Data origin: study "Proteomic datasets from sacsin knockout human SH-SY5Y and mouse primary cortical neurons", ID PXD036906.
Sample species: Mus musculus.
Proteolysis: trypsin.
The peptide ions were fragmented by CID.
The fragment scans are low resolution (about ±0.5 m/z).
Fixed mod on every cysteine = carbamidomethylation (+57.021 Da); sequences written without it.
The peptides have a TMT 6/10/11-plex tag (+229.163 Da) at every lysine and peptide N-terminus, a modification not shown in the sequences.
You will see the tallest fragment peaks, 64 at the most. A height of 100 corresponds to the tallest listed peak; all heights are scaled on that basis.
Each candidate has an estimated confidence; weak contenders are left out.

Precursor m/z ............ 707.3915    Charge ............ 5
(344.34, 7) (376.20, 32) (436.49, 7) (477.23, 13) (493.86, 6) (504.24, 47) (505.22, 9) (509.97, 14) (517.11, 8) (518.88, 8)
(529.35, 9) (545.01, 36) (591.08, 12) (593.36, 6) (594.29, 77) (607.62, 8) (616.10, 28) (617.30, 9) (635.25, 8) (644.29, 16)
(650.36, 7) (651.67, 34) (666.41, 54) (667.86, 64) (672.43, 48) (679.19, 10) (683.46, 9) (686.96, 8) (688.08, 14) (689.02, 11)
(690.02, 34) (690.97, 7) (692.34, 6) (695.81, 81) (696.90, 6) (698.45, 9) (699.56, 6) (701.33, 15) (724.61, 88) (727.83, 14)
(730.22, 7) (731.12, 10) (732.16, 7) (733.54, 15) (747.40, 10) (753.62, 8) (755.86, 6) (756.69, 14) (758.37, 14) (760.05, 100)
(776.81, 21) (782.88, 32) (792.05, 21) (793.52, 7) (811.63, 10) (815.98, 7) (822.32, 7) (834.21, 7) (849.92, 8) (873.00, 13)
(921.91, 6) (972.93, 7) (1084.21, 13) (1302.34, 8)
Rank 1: TAELSPFIVFIAPTDQGTQTEALQQLQK, 90%
Modified residues: only the fixed ones
Chemical formula: C154[13C]8H260N36[15N]2O49
Monoisotopic mass: 3531.9230 Da
Error: -0.5 ppm
Backbone bonds with an ion: 8 of 27
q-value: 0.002
From protein: 55 kDa erythrocyte membrane protein (Mpp1, P70290)
Protein positions: 390-417
Order taken from the database: T1-L4, S5-F10, P13-E21, L23-L26
Peak labels: 760.05: b12^2, 724.61: b11^2, 594.29: b9^2 or y8^2, 667.86: b10^2, 504.24: y2, 376.20: y1, 644.29: b4, 529.35: y7^2, 505.22: y2 13C, 849.92: b14-H2O^2, 493.86: y6^2